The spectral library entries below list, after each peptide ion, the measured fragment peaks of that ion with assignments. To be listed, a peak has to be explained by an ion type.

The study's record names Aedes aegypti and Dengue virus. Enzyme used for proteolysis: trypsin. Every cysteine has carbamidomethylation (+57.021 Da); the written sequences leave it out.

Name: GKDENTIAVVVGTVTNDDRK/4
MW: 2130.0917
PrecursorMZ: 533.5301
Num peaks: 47
147.112 23 y1+
171.112 49 int AV
171.149 55 int VV-CO
173.128 15 int TV-CO
185.128 5 int IA
186.123 13 b2+
187.144 6 int TI-CO
199.143 36 int VV
201.123 10 int TV
215.139 6 int TI
240.133 24 int VGT-H2O
245.076 5 int DE
258.144 5 int VGT
270.181 42 int AVV
303.213 44 y2+
357.215 4 int VVGT
374.681 9 y6++
418.241 28 y3+
424.215 9 y7++
460.163 5 int DENT
494.243 11 y9-H2O++
503.250 30 y9++
543.780 9 y10-H2O++
544.236 12 b5+
552.785 28 y10++
602.320 16 y11++
627.269 48 b6-H2O+
628.261 38 b6-NH3+
630.279 4 y5-NH3+
645.276 48 b6+
647.313 28 y5+
687.375 9 y13++
748.357 100 y6+
758.368 5 b7+
811.398 5 b8-H2O+
812.386 9 b8-NH3+
829.409 25 b8+
847.421 34 y7+
911.452 4 b9-NH3+
928.474 15 b9+
948.478 20 y8+
987.487 10 y9-H2O+
988.475 15 y9-NH3+
1005.493 94 y9+
1086.561 6 y10-H2O+
1104.564 45 y10+
1203.622 6 y11+
Estimated confidence: 99%

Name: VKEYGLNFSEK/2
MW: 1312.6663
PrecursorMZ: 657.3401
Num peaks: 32
101.107 1 immonium K
102.055 2 immonium E
120.080 2 immonium F
129.102 100 y1-H2O+
130.086 4 y1-NH3+
136.075 2 immonium Y
147.112 7 y1+
211.143 2 b2-NH3+
228.170 11 b2+
234.124 1 int NF-CO
258.144 5 y2-H2O+
262.118 1 int NF
276.154 2 y2+
285.154 2 int GLN
339.200 3 b3-H2O+
357.211 10 b3+
363.185 8 y3+
403.196 1 int KEY-H2O
421.206 1 int KEY
448.220 1 int YGLN
510.253 7 y4+
599.291 2 y10-NH3++
607.803 10 y10++
624.295 8 y5+
737.380 3 y6+
794.401 17 y7+
939.450 2 y8-H2O+
940.437 2 y8-NH3+
957.462 24 y8+
1068.494 9 y9-H2O+
1086.504 34 y9+
1214.592 1 y10+
Estimated confidence: 99%